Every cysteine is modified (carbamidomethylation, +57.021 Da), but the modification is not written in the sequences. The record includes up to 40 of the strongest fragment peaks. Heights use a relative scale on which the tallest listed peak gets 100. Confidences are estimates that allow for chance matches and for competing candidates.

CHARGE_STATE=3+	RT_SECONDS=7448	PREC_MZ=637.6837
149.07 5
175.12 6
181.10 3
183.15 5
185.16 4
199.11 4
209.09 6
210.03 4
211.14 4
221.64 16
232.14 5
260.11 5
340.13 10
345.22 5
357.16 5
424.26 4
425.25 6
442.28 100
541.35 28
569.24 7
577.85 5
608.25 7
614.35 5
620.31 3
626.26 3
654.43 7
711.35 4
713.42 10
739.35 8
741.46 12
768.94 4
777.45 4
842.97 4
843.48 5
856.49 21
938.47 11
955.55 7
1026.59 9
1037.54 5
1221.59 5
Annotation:
175.12 → y1
232.14 → y2
345.22 → y3
442.28 → y4
221.64 → y4(2+)
541.35 → y5
654.43 → y6
741.46 → y7
856.49 → y8
955.55 → y9
1026.59 → y10
577.85 → y11(2+)
713.42 → y14(2+)
777.45 → y15(2+)
842.97 → y16(2+)
424.26 → y4-H2O
425.25 → y4-NH3
768.94 → y15-NH3(2+)
209.09 → b2-H2O
340.13 → b3-H2O
569.24 → b5-H2O
626.26 → b6-H2O
739.35 → b7-H2O
938.47 → b9-H2O
1037.54 → b10-H2O
620.31 → b12-H2O(2+)
199.11 → a2
183.15 → internal-PI-CO
211.14 → internal-PI
260.11 → internal-MQ
357.16 → internal-PMQ
843.48 → y16(2+)+i
Possible peptides:
1) EPMQTGIKAVDSLVPIGR 0.50
2) EPMQTGLKAVDSLVPIGR 0.50
Neutral mass: 1910.029 Da

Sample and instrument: Species in the dataset: Homo sapiens and Mus musculus. Protease for the digest: trypsin. What were the spectra measured on? Q Exactive.